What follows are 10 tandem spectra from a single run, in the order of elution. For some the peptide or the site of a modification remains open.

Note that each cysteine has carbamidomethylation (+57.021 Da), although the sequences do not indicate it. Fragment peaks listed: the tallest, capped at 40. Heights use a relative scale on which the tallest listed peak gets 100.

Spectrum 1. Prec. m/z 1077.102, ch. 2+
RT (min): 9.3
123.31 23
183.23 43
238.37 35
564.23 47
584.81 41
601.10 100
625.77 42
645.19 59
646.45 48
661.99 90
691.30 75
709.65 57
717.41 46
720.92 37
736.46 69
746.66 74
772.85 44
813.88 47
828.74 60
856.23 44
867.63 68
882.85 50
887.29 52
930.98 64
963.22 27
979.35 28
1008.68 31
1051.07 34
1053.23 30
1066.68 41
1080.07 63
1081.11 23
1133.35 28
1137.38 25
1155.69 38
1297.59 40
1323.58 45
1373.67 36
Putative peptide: unknown
Observed mass: 2152.189 Da

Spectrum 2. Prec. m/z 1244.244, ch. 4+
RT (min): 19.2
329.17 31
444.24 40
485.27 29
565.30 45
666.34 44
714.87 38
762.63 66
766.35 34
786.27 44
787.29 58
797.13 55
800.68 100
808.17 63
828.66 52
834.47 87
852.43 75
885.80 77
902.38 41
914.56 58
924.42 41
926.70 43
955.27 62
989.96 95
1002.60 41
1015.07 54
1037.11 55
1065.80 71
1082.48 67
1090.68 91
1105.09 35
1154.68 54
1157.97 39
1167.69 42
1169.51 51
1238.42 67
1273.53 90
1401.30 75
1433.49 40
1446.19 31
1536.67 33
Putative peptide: unknown
Observed mass: 4972.947 Da

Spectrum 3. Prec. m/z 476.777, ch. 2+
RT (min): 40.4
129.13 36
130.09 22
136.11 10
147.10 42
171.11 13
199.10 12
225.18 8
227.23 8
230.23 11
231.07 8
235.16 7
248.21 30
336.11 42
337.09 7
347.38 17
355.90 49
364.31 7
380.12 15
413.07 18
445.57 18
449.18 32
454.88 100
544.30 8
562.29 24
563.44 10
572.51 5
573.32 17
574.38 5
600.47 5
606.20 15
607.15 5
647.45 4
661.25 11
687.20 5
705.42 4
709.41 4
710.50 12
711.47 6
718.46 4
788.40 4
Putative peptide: YAGKVSVTK - moderate
Observed mass: 951.539 Da
Labelled peaks: y1-H2O = 129.13 | y1 = 147.10 | y2-H2O = 230.23 | b2 = 235.16 | y2 = 248.21 | y3 = 347.38 | b6 = 606.20 | b6 isotope = 607.15 | y6 = 661.25 | b7-H2O = 687.20 | b7 = 705.42 | y7 = 718.46 | b8-H2O = 788.40

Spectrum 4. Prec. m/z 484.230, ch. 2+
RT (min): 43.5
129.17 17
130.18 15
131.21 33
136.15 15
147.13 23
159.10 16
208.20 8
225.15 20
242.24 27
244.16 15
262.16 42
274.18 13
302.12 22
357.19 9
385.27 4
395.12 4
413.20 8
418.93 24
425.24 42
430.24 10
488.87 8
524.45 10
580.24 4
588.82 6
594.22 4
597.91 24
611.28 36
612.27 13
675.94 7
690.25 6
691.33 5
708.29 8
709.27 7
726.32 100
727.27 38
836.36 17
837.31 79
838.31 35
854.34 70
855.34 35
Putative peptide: IQDWYDK - very strong
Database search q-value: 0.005; Organism: Homo sapiens; Observed mass: 966.445 Da
Labelled peaks: y1-H2O = 129.17 | immonium Y = 136.15 | y1 = 147.13 | immonium W = 159.10 | b2-NH3 = 225.15 | b2 = 242.24 | y2-H2O = 244.16 | y2 = 262.16 | b3 = 357.19 | y6-H2O²⁺ = 418.93 | y3 = 425.24 | y4-NH3 = 594.22 | y4 = 611.28 | y4 isotope = 612.27 | y5-H2O = 708.29 | y5 = 726.32 | y5 isotope = 727.27 | y6-H2O = 836.36 | y6 = 854.34 | y6 isotope = 855.34

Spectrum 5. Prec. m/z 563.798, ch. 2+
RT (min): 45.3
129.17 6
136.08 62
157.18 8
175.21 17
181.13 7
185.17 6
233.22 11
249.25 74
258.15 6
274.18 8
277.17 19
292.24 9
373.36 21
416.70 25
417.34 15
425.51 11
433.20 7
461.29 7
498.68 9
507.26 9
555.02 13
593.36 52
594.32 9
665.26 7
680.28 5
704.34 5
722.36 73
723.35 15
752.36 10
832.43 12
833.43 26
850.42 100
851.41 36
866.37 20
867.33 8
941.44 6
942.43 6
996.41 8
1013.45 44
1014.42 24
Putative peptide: IYQEGYVVR - very strong
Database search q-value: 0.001; Organism: Danio rerio; Observed mass: 1125.581 Da
Labelled peaks: immonium Y = 136.08 | y1-H2O = 157.18 | y1 = 175.21 | a2 = 249.25 | y2 = 274.18 | b2 = 277.17 | y3 = 373.36 | y7-H2O²⁺ = 416.70 | y8²⁺ = 507.26 | p-H2O²⁺ = 555.02 | y5 = 593.36 | y5 isotope = 594.32 | y6-H2O = 704.34 | y6 = 722.36 | y6 isotope = 723.35 | y7-H2O = 832.43 | y7-NH3 = 833.43 | y7 = 850.42 | y7 isotope = 851.41 | y8-NH3 = 996.41 | y8 = 1013.45 | y8 isotope = 1014.42

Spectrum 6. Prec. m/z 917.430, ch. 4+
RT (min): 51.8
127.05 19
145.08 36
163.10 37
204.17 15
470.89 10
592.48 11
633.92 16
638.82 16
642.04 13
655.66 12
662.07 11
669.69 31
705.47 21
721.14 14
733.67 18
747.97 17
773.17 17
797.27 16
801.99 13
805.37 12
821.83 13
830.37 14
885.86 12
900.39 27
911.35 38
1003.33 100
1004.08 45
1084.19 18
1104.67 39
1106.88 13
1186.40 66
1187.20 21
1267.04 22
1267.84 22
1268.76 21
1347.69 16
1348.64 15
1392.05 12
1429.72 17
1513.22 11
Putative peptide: none found
Observed mass: 3665.691 Da

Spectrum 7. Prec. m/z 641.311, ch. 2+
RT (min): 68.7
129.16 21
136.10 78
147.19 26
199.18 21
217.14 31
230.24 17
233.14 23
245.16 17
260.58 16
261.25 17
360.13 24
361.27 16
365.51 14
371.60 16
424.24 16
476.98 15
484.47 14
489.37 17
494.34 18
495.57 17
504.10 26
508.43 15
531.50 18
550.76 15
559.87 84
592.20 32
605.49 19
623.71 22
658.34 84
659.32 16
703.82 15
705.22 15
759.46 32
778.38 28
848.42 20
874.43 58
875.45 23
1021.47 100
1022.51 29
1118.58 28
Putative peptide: YPFDTPGPPYK - very strong
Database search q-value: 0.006; Organism: Danio rerio; Observed mass: 1280.607 Da
Labelled peaks: y1-H2O = 129.16 | y1 = 147.19 | a2 = 233.14 | b2 = 261.25 | y10-H2O²⁺ = 550.76 | y10²⁺ = 559.87 | y6 = 658.34 | y6 isotope = 659.32 | y7 = 759.46 | b7 = 778.38 | y8 = 874.43 | b8 = 875.45 | y9 = 1021.47 | y9 isotope = 1022.51 | y10 = 1118.58

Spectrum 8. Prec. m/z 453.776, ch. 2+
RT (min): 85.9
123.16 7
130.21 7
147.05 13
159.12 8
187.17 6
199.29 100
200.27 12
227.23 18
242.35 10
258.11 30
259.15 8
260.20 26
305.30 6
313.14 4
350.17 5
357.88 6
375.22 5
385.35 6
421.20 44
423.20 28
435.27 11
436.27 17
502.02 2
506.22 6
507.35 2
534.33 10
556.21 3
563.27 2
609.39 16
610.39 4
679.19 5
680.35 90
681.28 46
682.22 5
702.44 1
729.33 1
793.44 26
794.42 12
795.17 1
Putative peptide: IIAWYLK - strong
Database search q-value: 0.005; Organism: Danio rerio; Observed mass: 905.537 Da
Labelled peaks: y1-NH3 = 130.21 | y1 = 147.05 | immonium W = 159.12 | a2 = 199.29 | b2 = 227.23 | y2 = 260.20 | y4²⁺ = 305.30 | y3 = 423.20 | y4 = 609.39 | y4 isotope = 610.39 | y5 = 680.35 | y5 isotope = 681.28 | y6 = 793.44 | y6 isotope = 794.42

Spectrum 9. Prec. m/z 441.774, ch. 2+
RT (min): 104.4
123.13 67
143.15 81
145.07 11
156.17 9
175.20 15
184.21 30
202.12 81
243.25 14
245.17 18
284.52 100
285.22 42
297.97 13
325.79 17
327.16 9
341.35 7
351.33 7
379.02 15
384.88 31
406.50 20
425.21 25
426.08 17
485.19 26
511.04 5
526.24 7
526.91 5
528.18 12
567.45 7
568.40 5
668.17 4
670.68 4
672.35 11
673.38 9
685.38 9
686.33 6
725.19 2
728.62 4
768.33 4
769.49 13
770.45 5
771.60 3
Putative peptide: LPSSIPLR - moderate or LTTGLLHK - very weak
Observed mass: 881.533 Da
Labelled peaks under the best match: y1 = 175.20 | b3 = 297.97 | y6 = 672.35 | y7 = 769.49 | y7 isotope = 770.45

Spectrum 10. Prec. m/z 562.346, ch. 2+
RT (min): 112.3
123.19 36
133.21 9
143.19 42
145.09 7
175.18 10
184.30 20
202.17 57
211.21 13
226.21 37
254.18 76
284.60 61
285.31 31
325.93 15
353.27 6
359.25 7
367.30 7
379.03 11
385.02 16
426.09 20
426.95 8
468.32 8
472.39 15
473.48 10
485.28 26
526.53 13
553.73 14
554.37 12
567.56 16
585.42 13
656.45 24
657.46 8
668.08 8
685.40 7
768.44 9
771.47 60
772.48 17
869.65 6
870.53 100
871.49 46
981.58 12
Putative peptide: no peptide assigned
Observed mass: 1122.677 Da

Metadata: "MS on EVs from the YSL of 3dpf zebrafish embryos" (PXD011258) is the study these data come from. Species of origin: Danio rerio. The study characterises extracellular vesicles (exosomes) in zebrafish using CD63-pHluorin as a marker. EVs from cultured zebrafish fibroblasts were profiled first. Then EVs from dissociated 3 dpf embryos expressing CD63-pHluorin in the yolk syncytial layer were enriched by GFP-trap and compared with a background pull-down from non-expressing control embryos. Experimental condition: material: extracellular vesicles. For digestion, trypsin was used. Fragmentation by HCD; spectra measured on LTQ Orbitrap. Expect fragment mass errors of up to 0.5 m/z.